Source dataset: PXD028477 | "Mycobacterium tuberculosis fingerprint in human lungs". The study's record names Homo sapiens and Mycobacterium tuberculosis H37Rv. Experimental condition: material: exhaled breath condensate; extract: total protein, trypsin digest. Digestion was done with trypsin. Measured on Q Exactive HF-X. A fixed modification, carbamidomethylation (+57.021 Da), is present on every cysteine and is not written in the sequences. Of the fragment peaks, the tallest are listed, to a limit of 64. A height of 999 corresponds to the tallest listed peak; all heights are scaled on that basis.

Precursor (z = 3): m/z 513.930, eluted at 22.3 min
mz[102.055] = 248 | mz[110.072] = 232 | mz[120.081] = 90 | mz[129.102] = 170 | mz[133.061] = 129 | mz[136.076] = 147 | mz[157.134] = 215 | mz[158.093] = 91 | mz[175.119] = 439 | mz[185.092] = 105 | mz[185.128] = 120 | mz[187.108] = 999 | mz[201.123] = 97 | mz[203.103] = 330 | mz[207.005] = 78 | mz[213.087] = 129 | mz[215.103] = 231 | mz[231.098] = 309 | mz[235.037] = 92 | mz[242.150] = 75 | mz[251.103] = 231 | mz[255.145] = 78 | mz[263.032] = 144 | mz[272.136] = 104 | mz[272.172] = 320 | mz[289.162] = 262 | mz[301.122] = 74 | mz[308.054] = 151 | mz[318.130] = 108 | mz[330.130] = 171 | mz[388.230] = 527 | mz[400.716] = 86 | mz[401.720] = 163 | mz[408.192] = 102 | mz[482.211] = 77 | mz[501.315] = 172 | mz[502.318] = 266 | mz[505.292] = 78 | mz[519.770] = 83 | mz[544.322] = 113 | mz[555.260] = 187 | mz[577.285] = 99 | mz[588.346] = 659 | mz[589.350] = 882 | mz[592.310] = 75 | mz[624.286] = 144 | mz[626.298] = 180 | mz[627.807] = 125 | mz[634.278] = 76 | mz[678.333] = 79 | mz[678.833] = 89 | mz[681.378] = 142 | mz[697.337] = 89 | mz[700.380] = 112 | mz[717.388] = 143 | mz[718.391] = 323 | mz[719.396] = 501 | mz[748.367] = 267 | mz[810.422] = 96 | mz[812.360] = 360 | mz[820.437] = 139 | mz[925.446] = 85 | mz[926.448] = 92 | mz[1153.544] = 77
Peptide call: LATTDIDEHQQLR (99%)
Elemental formula: C64H106N20O24
Monoisotopic mass: 1538.7689 Da
Bonds covered: 9 of 12
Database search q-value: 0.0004
Observed mass: 1538.768 Da
Stretches of unproven order: L1-A2, Q10-L12
Matched peaks: 102.055 is imm(E), 110.072 is imm(H), 157.134 is a2, 158.093 is y1-NH3, 175.119 is y1, 185.128 is b2, 519.770 is y8^2, 544.322 is y4, 577.285 is y9^2, 627.807 is y10^2, 678.333 is y11^2, 678.833 is y11^2 iso1, 681.378 is y5, 810.422 is y6, 925.446 is y7, 926.448 is y7 iso1, 1153.544 is y9